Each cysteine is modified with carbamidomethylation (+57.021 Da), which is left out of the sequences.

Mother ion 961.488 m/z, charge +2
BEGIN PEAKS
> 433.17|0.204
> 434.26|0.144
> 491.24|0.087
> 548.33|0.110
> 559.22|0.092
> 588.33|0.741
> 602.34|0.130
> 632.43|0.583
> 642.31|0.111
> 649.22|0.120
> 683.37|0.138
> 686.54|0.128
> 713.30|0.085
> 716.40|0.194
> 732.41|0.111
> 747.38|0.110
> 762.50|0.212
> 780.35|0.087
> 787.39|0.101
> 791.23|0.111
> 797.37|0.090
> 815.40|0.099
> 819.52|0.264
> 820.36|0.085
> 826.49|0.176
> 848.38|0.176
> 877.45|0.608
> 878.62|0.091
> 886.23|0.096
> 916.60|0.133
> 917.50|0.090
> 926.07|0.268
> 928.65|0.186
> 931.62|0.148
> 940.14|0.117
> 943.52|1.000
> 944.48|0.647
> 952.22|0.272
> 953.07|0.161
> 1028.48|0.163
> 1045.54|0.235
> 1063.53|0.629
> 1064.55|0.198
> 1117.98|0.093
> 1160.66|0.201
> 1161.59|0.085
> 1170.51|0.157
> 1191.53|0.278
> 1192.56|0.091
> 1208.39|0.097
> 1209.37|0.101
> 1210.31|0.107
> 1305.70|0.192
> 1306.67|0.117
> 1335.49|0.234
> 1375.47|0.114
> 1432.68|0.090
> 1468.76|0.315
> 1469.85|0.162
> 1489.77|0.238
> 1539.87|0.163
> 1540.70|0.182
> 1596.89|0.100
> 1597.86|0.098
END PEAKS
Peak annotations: 433.17 [y3], 548.33 [y4], 649.22 [y5], 762.50 [y6], 877.45 [y7], 1063.53 [y8], 1191.53 [y9], 1305.70 [y10], 1468.76 [y11], 1539.87 [y12], 926.07 [y15^2], 1160.66 [b10], 1489.77 [b13], 1045.54 [b9 or y8-H2O], 878.62 [y7 M+1], 1064.55 [y8 M+1], 1161.59 [b10 M+1], 1192.56 [y9 M+1], 1306.67 [y10 M+1], 1469.85 [y11 M+1], 1540.70 [y12 M+1]
Sequence: ALVVAYNKWDLTDEER (99%)
PTMs: none; Matched intensity: 37%; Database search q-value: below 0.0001; Observed mass: 1920.961 Da; Stretches of unproven order: L2-V4, E14-R16

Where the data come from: Taxon: Cutibacterium granulosum DSM 20700. Peptides were produced with trypsin as the protease. Run on Orbitrap Fusion Lumos, fragmented with CID. Expect fragment mass errors of up to 0.5 m/z.